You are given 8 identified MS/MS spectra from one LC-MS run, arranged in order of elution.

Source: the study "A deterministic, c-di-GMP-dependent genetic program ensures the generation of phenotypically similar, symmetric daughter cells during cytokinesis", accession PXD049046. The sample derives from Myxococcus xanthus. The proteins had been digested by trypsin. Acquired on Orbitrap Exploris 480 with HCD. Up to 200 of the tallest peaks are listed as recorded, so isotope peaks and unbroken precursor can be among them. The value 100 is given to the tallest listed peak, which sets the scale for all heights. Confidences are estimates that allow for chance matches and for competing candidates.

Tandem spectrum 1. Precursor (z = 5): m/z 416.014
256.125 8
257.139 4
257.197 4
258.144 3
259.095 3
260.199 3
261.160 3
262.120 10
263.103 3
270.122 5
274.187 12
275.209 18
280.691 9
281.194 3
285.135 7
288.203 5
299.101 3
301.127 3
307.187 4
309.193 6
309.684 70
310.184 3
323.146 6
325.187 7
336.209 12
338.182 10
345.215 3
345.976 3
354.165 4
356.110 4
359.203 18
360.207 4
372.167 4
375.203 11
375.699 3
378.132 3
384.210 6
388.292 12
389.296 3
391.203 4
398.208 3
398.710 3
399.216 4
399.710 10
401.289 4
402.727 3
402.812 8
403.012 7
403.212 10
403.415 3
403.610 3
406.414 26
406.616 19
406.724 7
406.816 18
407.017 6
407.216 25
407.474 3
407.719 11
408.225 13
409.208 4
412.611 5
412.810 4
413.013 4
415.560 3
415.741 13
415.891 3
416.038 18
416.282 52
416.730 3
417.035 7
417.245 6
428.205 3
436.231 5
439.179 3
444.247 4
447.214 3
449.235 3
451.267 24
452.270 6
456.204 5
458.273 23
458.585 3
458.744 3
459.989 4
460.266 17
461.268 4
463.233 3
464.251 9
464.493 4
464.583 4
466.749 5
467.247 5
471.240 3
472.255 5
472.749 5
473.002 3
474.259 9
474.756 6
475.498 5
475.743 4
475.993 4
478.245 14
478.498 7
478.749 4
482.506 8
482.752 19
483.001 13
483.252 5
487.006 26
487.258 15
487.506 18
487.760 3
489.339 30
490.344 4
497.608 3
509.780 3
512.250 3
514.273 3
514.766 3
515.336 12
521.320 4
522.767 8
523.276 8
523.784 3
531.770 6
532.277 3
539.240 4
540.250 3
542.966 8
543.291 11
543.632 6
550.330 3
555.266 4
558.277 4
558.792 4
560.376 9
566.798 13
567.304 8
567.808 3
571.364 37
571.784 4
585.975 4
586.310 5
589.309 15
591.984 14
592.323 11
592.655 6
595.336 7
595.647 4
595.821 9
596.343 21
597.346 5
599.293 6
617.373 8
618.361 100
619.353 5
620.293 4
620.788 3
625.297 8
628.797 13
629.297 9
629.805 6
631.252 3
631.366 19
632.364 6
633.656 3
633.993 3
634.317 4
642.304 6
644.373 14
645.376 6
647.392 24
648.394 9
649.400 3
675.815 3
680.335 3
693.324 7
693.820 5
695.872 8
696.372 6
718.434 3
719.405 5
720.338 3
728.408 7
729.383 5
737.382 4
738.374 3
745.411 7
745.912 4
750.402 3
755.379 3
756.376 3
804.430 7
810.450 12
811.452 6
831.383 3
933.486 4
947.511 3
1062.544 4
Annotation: 275.209: y2 +KK; 388.292: y3 +L; 489.339: y4 +T; 560.376: y5 +A; 280.691: y5 2+; 345.215: y6 2+ +E; 402.727: y7 2+ +D; 933.486: y8 +E; 467.247: y8 2+; 1062.544: y9 +E; 531.770: y9 2+; 595.821: y10 2+ +K; 695.872: y12 2+ +SI; 464.251: y12 3+; 745.411: y13 2+ +V; 542.966: y14 3+ +H; 591.984: y15 3+ +F; 257.197: y2-H2O; 336.209: y6-H2O 2+; 522.767: y9-H2O 2+; 412.611: prec-NH3 5+; 281.194: y5 2+ isotope; 389.296: y3 isotope; 412.810: prec-NH3 5+ isotope; 413.013: prec-NH3 5+ 2nd isotope; 464.583: y12 3+ isotope; 490.344: y4 isotope; 592.323: y15 3+ isotope; 592.655: y15 3+ 2nd isotope; 696.372: y12 2+ isotope; 745.912: y13 2+ isotope
Plausible peptides:
#1 MGNFHVSIKEEDEATLKK | 0.99
Chemical formula: C90H146N24O30S; Backbone bonds with an ion: 13 of 17; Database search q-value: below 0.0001
Probable co-eluting peptide: LNAHYPVLYR/3 at m/z 415.90, with 338.182: y2; 436.231: b4; 451.267: y3; 599.293: b5; 647.392: y5; 810.450: y6; 947.511: y7

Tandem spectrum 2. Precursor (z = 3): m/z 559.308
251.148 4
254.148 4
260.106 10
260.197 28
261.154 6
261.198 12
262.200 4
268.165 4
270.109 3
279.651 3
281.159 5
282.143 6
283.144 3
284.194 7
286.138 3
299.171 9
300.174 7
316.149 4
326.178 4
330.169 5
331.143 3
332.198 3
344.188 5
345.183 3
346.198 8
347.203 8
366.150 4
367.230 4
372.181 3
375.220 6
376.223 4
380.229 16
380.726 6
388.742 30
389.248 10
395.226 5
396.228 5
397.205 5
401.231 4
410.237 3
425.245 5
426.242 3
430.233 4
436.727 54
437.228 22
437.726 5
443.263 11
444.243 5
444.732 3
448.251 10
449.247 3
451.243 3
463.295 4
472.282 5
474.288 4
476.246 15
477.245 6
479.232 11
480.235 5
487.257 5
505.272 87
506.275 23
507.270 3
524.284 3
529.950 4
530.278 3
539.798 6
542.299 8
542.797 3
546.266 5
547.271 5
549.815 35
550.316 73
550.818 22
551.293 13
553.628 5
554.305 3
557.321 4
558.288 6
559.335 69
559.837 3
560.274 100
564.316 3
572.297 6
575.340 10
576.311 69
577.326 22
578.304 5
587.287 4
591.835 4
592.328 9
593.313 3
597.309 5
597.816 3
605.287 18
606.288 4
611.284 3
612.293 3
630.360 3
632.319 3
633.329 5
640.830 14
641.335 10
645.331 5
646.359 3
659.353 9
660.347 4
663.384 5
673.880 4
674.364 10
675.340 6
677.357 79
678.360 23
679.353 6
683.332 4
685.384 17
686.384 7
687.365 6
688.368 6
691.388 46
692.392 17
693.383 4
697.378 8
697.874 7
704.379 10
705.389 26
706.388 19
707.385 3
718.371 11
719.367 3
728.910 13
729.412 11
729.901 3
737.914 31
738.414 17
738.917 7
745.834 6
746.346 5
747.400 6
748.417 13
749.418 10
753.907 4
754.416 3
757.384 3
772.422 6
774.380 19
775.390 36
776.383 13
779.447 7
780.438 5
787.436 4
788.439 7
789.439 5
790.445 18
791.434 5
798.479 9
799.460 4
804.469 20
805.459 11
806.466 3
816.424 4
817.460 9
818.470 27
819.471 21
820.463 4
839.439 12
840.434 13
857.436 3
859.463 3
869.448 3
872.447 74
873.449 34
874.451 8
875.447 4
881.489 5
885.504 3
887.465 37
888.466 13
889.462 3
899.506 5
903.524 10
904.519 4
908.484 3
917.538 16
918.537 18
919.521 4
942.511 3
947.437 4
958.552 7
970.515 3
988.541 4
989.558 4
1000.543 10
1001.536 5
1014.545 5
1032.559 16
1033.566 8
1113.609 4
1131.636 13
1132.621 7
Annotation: 261.154: y3 +GGK; 476.246: y5 +SQ; 605.287: y6 +E; 718.371: y7 +L; 775.390: y8 +G; 872.447: y9 +P; 436.727: y9 2+; 463.295: b4; 691.388: b6 +NN; 346.198: b6 2+; 804.469: b7 +L; 958.552: b9 +PG; 757.384: y8-H2O; 674.364: b6-NH3; 787.436: b7-NH3; 591.835: b11-H2O 2+; 592.328: b11-NH3 2+; 553.628: prec-NH3 3+; 268.165: internal-LPG; 366.150: internal-HNN; 397.205: internal-PGLE; 479.232: internal-LHNN; 612.293: internal-PGLESQ; 437.228: y9 2+ isotope; 437.726: y9 2+ 2nd isotope; 477.245: y5 isotope; 480.235: internal-LHNN isotope; 606.288: y6 isotope; 692.392: b6 isotope; 873.449: y9 isotope; 874.451: y9 2nd isotope; 875.447: y9 3rd isotope
Plausible peptides:
#1 VLLHNNLPGLESQGGK | 0.99
Chemical formula: C73H122N22O23; Backbone bonds with an ion: 8 of 15; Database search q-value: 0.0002
Probable co-eluting peptide: QAVLETVDLK/2 at m/z 558.32, with 260.197: y2; 299.171: b3; 474.288: y4; 575.340: y5; 704.379: y6; 817.460: y7

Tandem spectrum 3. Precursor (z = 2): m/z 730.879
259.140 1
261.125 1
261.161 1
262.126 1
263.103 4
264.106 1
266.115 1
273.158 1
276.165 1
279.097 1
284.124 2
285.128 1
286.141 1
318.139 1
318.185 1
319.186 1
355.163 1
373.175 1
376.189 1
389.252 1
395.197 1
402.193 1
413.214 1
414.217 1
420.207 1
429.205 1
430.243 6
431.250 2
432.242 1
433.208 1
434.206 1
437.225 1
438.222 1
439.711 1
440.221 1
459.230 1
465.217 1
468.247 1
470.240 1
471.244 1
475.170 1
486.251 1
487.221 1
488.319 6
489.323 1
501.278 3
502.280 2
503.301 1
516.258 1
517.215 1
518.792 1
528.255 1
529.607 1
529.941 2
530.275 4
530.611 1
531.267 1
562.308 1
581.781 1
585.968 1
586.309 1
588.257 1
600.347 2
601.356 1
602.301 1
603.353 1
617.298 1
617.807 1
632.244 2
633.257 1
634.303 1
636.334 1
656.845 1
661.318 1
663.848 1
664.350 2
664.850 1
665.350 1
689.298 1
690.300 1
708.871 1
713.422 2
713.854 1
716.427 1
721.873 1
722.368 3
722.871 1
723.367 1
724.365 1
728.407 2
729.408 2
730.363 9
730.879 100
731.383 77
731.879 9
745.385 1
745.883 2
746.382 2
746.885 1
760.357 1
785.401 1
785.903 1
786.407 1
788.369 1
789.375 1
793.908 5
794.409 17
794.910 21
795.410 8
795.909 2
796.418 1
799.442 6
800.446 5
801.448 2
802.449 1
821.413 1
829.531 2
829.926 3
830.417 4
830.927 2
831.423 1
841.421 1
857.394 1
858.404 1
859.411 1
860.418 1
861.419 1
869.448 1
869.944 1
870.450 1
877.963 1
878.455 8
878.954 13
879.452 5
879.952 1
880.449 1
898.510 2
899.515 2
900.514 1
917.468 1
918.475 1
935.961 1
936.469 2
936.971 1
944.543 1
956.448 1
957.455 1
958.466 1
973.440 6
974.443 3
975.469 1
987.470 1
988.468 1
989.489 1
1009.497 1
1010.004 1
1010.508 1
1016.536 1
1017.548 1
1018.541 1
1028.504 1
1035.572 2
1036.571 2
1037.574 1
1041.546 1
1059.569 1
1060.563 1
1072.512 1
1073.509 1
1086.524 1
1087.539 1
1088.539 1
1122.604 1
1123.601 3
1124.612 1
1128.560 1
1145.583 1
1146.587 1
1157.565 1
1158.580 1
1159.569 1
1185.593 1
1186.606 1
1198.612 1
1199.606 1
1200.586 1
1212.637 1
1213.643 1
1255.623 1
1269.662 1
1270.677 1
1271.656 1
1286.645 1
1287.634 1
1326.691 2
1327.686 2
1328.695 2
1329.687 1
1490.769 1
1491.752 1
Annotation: 276.165: y2 +TR; 389.252: y3 +L; 488.319: y4 +V; 603.353: y5 +D; 716.427: y6 +L; 944.543: y8 +DL; 1059.569: y9 +D; 402.193: b3 +MNR; 517.215: b4 +D; 632.244: b5 +D; 373.175: b6 2+ +L; 858.404: b7 +L; 973.440: b8 +D; 487.221: b8 2+; 1072.512: b9 +V; 1185.593: b10 +L; 1286.645: b11 +T; 259.140: y2-NH3; 586.309: y5-NH3; 1041.546: y9-H2O; 656.845: y11-NH3 2+; 830.417: a7; 721.873: prec-H2O 2+; 722.368: prec-NH3 2+; 730.879: prec 2+; 489.323: y4 isotope; 722.871: prec-NH3 2+ isotope; 723.367: prec-NH3 2+ 2nd isotope; 731.383: prec 2+ isotope; 731.879: prec 2+ 2nd isotope; 831.423: a7 isotope; 859.411: b7 isotope; 860.418: b7 2nd isotope; 974.443: b8 isotope; 1060.563: y9 isotope; 1073.509: b9 isotope; 1186.606: b10 isotope
Plausible peptides:
#1 MNRDDLLDVLTR | 0.99
Chemical formula: C60H105N19O21S; Backbone bonds with an ion: 9 of 11; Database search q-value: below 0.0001
Probable co-eluting peptide: GLFDPAPYGFSHVAQVAPGTR/3 at m/z 729.70, with 430.243: y4; 433.208: b4; 501.278: y5; 600.347: y6; 728.407: y7; 799.442: y8; 861.419: b8; 898.510: y9; 1035.572: y10; 1122.604: y11; 1269.662: y12; 1326.691: y13

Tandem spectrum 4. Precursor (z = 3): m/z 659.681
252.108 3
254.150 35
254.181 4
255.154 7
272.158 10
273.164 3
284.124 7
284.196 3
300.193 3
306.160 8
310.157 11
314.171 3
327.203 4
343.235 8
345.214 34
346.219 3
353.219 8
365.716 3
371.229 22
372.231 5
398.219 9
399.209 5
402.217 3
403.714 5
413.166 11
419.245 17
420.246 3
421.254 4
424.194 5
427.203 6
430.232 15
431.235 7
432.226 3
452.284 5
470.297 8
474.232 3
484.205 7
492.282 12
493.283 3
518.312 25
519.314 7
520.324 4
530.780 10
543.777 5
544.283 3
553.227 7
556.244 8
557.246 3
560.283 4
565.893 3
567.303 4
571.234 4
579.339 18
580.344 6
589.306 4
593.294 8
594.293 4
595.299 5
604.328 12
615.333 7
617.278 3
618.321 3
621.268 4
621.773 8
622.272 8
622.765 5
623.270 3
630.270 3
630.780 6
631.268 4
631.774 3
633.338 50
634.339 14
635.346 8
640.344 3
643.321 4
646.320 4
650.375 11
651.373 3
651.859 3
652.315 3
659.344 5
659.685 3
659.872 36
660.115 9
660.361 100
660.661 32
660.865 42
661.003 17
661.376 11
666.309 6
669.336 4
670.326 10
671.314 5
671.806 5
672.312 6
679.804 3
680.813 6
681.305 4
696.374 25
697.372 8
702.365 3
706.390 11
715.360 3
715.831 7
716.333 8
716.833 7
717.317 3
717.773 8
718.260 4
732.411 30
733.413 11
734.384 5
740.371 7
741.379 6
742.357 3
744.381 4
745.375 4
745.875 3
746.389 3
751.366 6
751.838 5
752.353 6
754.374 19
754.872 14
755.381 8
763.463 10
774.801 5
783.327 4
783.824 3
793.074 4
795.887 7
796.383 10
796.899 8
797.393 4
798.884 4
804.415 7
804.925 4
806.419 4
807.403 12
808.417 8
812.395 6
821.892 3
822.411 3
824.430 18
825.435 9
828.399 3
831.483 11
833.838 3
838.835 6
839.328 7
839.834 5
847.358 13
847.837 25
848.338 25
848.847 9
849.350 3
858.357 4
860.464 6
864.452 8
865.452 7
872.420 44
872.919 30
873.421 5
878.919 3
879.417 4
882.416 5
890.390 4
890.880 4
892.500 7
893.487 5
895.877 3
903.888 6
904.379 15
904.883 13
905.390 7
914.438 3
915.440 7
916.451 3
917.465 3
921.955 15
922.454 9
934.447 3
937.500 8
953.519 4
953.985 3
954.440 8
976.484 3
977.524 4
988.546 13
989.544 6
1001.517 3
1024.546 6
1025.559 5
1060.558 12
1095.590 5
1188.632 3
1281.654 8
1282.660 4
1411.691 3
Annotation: 345.214: y3 +PTK; 492.282: y4 +F; 696.374: y6 +GF; 824.430: y7 +Q; 1024.546: y9 +SI; 1095.590: y10 +A; 754.374: y14 2+; 272.158: b3 +ATV; 371.229: b4 +V; 470.297: b5 +V; 327.203: y3-H2O; 806.419: y7-H2O; 807.403: y7-NH3; 403.714: y7-H2O 2+; 745.375: y14-H2O 2+; 254.150: b3-H2O; 353.219: b4-H2O; 452.284: b5-H2O; 864.452: b9-H2O; 343.235: a4; 659.685: prec 3+; 284.124: internal-PEG; 300.193: internal-TVV; 413.166: internal-PEGE; 484.205: internal-PEGEA; 571.234: internal-PEGEAS; 255.154: b3-H2O isotope; 273.164: b3 isotope; 346.219: y3 isotope; 372.231: b4 isotope; 493.283: y4 isotope; 697.372: y6 isotope; 745.875: y14-H2O 2+ isotope; 754.872: y14 2+ isotope; 825.435: y7 isotope; 865.452: b9-H2O isotope; 1025.559: y9 isotope
Plausible peptides:
#1 ATVVVPEGEASIQGFFPTK | 0.99
Chemical formula: C91H141N21O28; Backbone bonds with an ion: 9 of 18; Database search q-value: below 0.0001

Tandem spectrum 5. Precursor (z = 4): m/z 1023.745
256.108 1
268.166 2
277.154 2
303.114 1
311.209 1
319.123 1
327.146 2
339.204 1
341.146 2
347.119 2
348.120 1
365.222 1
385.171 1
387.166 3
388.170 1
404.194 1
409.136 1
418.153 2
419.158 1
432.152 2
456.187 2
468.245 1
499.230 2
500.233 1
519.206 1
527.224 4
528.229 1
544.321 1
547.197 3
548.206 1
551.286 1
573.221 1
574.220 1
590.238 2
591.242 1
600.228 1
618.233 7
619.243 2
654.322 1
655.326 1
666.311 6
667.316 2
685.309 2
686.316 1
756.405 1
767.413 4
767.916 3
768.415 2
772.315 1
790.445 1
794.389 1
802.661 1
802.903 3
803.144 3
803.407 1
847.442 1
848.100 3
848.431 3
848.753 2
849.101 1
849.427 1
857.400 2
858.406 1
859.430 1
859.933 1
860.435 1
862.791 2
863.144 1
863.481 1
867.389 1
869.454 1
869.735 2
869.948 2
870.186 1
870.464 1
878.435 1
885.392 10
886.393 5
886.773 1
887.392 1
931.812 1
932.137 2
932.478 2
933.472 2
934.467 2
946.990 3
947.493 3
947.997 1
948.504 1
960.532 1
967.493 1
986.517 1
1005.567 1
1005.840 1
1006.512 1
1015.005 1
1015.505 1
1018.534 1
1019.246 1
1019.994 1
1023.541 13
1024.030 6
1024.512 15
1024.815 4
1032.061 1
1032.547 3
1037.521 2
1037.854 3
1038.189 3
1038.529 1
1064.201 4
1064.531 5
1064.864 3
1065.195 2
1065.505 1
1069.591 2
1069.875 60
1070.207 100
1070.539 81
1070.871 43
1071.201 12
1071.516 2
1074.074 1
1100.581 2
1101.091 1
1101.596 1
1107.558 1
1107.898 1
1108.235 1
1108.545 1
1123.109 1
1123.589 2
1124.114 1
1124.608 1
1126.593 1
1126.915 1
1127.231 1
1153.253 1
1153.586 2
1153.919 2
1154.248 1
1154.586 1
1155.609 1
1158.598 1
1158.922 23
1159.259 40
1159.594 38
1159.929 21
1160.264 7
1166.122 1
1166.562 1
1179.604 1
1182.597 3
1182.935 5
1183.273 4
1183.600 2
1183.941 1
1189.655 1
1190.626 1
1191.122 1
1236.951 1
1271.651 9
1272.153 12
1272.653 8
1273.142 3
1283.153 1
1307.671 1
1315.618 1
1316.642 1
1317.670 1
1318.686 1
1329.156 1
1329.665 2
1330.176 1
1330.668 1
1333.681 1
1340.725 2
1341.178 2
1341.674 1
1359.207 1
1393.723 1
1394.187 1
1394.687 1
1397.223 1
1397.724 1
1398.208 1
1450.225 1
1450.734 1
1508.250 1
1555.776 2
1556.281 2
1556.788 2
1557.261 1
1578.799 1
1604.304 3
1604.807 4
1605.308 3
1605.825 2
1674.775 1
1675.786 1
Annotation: 544.321: y4; 767.413: y13 2+; 946.990: y16 2+ +PFD; 1032.061: y18 2+ +GL; 1100.581: y19 2+ +H; 1271.651: y22 2+ +PNM; 848.100: y22 3+; 1329.156: y23 2+ +D; 1450.225: y25 2+ +LE; 1555.776: y27 2+ +PN; 1037.521: y27 3+; 1604.304: y28 2+ +P; 1069.875: y28 3+; 1107.558: y29 3+ +I; 1126.593: y30 3+ +G; 1158.922: y31 3+ +P; 1182.597: y32 3+ +A; 387.166: b3 +AEW; 547.197: b4 +C(+57.02); 618.233: b5 +A; 772.315: b7 +PG; 885.392: b8 +I; 1315.618: b24 2+; 600.228: b5-H2O; 867.389: b8-H2O; 519.206: a4; 590.238: a5; 857.400: a8; 1019.246: prec-H2O 4+; 268.166: internal-PGI; 319.123: internal-WC(+57.02)-CO; 339.204: internal-APGI; 347.119: internal-WC(+57.02); 365.222: internal-PGIP; 551.286: internal-PPNLE; 666.311: internal-PPNLED; 348.120: internal-WC(+57.02) isotope; 388.170: b3 isotope; 591.242: a5 isotope; 667.316: internal-PPNLED isotope; 767.916: y13 2+ isotope; 768.415: y13 2+ 2nd isotope; 848.431: y22 3+ isotope; 858.406: a8 isotope; 886.393: b8 isotope; 887.392: b8 2nd isotope; 947.493: y16 2+ isotope; 947.997: y16 2+ 2nd isotope; 948.504: y16 2+ 3rd isotope; 1037.854: y27 3+ isotope; 1038.189: y27 3+ 2nd isotope; 1038.529: y27 3+ 3rd isotope; 1070.207: y28 3+ isotope; 1070.539: y28 3+ 2nd isotope; 1070.871: y28 3+ 3rd isotope; 1101.091: y19 2+ isotope; 1101.596: y19 2+ 2nd isotope; 1107.898: y29 3+ isotope; 1108.235: y29 3+ 2nd isotope; 1159.259: y31 3+ isotope; 1159.594: y31 3+ 2nd isotope; 1159.929: y31 3+ 3rd isotope; 1182.935: y32 3+ isotope; 1183.273: y32 3+ 2nd isotope; 1183.600: y32 3+ 3rd isotope; 1272.153: y22 2+ isotope; 1272.653: y22 2+ 2nd isotope; 1329.665: y23 2+ isotope; 1330.176: y23 2+ 2nd isotope; 1330.668: y23 2+ 3rd isotope; 1450.734: y25 2+ isotope; 1556.281: y27 2+ isotope; 1556.788: y27 2+ 2nd isotope; 1604.807: y28 2+ isotope; 1605.308: y28 2+ 2nd isotope
Plausible peptides:
#1 AEWC(+57.02)APGIPPNLEDPNMHGLPFDAALRPHQSEQLQR | 0.90
Chemical formula: C179H271N53O54S2; Backbone bonds with an ion: 16 of 35; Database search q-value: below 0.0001

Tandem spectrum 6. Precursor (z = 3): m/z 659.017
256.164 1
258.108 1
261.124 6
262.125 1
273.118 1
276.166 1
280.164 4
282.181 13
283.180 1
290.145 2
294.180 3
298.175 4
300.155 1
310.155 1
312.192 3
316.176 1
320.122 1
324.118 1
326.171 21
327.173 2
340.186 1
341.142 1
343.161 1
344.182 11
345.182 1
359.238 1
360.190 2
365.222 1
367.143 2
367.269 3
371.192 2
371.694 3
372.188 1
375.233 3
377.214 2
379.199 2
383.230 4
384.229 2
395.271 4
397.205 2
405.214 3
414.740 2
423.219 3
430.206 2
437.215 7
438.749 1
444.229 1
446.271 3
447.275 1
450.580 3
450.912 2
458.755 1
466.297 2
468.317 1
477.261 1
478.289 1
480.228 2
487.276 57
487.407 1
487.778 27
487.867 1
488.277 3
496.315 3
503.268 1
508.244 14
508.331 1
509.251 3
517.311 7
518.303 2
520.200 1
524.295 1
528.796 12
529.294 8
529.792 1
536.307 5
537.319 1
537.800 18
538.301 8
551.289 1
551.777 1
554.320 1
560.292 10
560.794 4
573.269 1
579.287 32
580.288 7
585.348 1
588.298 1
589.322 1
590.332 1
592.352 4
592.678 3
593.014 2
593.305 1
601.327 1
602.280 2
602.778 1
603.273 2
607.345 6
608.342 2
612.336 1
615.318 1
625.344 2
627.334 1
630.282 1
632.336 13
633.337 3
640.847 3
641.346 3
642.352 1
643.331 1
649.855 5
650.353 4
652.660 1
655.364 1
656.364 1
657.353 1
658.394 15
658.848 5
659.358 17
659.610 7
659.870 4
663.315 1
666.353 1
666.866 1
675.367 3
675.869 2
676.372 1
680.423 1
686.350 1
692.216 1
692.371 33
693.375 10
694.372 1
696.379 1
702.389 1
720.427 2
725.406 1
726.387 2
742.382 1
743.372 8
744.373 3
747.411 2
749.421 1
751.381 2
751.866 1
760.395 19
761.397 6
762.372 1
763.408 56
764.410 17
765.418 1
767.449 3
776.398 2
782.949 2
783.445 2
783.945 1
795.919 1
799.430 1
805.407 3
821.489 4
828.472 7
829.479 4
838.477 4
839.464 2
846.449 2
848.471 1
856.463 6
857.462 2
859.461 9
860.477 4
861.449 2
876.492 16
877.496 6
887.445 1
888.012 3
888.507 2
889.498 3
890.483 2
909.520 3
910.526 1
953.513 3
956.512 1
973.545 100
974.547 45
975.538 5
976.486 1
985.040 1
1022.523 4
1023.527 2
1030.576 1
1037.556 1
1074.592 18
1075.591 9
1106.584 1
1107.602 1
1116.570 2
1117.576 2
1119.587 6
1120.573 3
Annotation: 276.166: y2 +TR; 375.233: y3 +V; 446.271: y4 +A; 517.311: y5 +A; 632.336: y6 +D; 760.395: y7 +Q; 859.461: y8 +V; 1022.523: y9 +Y; 1119.587: y10 +P; 560.292: y10 2+; 444.229: b4; 573.269: b5 +E; 686.350: b6 +L; 743.372: b7 +G; 856.463: b8 +L; 953.513: b9 +P; 1116.570: b10 +Y; 615.318: y6-NH3; 742.382: y7-H2O; 371.694: y7-H2O 2+; 372.188: y7-NH3 2+; 551.289: y10-H2O 2+; 551.777: y10-NH3 2+; 447.275: y4 isotope; 560.794: y10 2+ isotope; 633.337: y6 isotope; 744.373: b7 isotope; 761.397: y7 isotope; 857.462: b8 isotope; 1023.527: y9 isotope; 1117.576: b10 isotope
Plausible peptides:
#1 MALQELGLPYVQDAAVTR | 0.90
Chemical formula: C87H143N23O27S; Backbone bonds with an ion: 13 of 17; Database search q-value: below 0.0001
Probable co-eluting peptide: ELTPLALAAFDR/2 at m/z 658.86, with 290.145: y2; 344.182: b3; 437.215: y3; 554.320: b5; 579.287: y5; 692.371: y6; 763.408: y7; 876.492: y8; 973.545: y9; 1074.592: y10

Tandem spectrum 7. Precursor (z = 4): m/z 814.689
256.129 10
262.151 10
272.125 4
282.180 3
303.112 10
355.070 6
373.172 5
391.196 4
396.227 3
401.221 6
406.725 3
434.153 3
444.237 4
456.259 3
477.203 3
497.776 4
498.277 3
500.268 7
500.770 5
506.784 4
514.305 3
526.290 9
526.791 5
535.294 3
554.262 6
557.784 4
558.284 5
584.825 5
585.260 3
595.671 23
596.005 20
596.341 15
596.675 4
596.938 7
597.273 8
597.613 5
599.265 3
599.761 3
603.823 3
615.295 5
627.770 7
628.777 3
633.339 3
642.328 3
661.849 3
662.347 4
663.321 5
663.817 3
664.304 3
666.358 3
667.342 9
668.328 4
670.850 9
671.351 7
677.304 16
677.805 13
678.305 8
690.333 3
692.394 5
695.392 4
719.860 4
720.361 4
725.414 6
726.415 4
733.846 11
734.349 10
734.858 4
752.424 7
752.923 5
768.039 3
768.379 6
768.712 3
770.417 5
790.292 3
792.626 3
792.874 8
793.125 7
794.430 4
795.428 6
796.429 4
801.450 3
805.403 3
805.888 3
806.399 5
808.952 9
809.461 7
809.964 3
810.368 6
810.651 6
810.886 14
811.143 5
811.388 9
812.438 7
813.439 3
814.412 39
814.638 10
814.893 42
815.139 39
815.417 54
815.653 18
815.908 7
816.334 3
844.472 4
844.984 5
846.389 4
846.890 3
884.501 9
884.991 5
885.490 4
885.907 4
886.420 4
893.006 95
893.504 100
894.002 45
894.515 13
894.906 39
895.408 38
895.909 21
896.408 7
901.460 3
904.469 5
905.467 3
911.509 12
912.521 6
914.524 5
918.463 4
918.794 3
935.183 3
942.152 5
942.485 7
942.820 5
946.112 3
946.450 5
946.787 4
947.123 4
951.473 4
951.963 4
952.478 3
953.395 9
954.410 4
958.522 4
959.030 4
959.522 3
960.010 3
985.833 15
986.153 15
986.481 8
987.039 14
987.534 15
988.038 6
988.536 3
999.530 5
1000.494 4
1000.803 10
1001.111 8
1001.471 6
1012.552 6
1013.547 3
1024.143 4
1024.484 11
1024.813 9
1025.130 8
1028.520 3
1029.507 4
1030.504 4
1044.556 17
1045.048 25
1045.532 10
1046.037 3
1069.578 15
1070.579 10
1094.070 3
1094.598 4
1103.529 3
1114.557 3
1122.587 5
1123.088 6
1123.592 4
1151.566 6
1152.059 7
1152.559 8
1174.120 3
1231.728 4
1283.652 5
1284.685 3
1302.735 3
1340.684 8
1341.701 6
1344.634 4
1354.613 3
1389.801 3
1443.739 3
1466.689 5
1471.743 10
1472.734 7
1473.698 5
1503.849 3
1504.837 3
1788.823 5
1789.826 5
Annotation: 692.394: y6; 1231.728: y11; 1302.735: y12 +A; 1389.801: y13 +S; 695.392: y13 2+; 1503.849: y14 +N; 752.424: y14 2+; 808.952: y15 2+ +L; 844.472: y16 2+ +A; 893.006: y17 2+ +P; 595.671: y17 3+; 958.522: y18 2+ +M; 987.039: y19 2+ +G; 1044.556: y20 2+ +D; 1094.070: y21 2+ +V; 1122.587: y22 2+ +G; 444.237: b3 +TWR; 725.414: b6 +PAL; 812.438: b7 +S; 406.725: b7 2+; 911.509: b8 +V; 456.259: b8 2+; 1012.552: b9 +T; 506.784: b9 2+; 1069.578: b10 +G; 535.294: b10 2+; 584.825: b11 2+ +V; 1283.652: b12 +D; 642.328: b12 2+; 1340.684: b13 +G; 670.850: b13 2+; 1471.743: b14 +M; 884.501: y17-NH3 2+; 794.430: b7-H2O; 795.428: b7-NH3; 497.776: b9-H2O 2+; 526.290: b10-H2O 2+; 633.339: b12-H2O 2+; 661.849: b13-H2O 2+; 662.347: b13-NH3 2+; 1443.739: a14; 272.125: internal-GVD; 282.180: internal-PAL; 373.172: internal-TGVD; 396.227: internal-PALN; 498.277: b9-H2O 2+ isotope; 526.791: b10-H2O 2+ isotope; 596.005: y17 3+ isotope; 596.341: y17 3+ 2nd isotope; 596.675: y17 3+ 3rd isotope; 671.351: b13 2+ isotope; 726.415: b6 isotope; 752.923: y14 2+ isotope; 796.429: b7-NH3 isotope; 813.439: b7 isotope; 893.504: y17 2+ isotope; 894.002: y17 2+ 2nd isotope; 959.030: y18 2+ isotope; 987.534: y19 2+ isotope; 988.038: y19 2+ 2nd isotope; 988.536: y19 2+ 3rd isotope; 1013.547: b9 isotope; 1070.579: b10 isotope; 1123.088: y22 2+ isotope; 1123.592: y22 2+ 2nd isotope; 1472.734: b14 isotope
Plausible peptides:
#1 TWRPALSVTGVDGMPALNSAGNVLRPFTTVK | 0.99
Chemical formula: C145H235N41O42S; Backbone bonds with an ion: 17 of 30; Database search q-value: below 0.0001
Probable co-eluting peptide: SPAYMEHHPFGVIPAFEDDDGFKLYESR/4 at m/z 814.38, with 256.129: b3; 262.151: y2; 391.196: y3; 667.342: y5; 816.334: b7; 953.395: b8; 999.530: y8; 1114.557: y9; 1466.689: b13

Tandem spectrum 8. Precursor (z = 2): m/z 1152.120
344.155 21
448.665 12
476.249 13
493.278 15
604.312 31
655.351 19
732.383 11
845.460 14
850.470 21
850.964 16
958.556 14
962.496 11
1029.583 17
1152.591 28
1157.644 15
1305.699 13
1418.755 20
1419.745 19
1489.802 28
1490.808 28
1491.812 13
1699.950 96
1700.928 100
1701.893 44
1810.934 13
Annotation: 732.383: y6; 845.460: y7 +I; 958.556: y8 +L; 1029.583: y9 +A; 1157.644: y10 +Q; 1418.755: y12 +NF; 1489.802: y13 +A; 1699.950: y15 +PI; 850.470: y15 2+; 476.249: b5; 604.312: b6 +Q; 1810.934: y16-NH3; 344.155: internal-SGAQ; 1490.808: y13 isotope; 1491.812: y13 2nd isotope
Plausible peptides:
#1 FLSGAQPIANFQALIDEELVK | 0.90
Chemical formula: C106H167N25O32; Backbone bonds with an ion: 9 of 20; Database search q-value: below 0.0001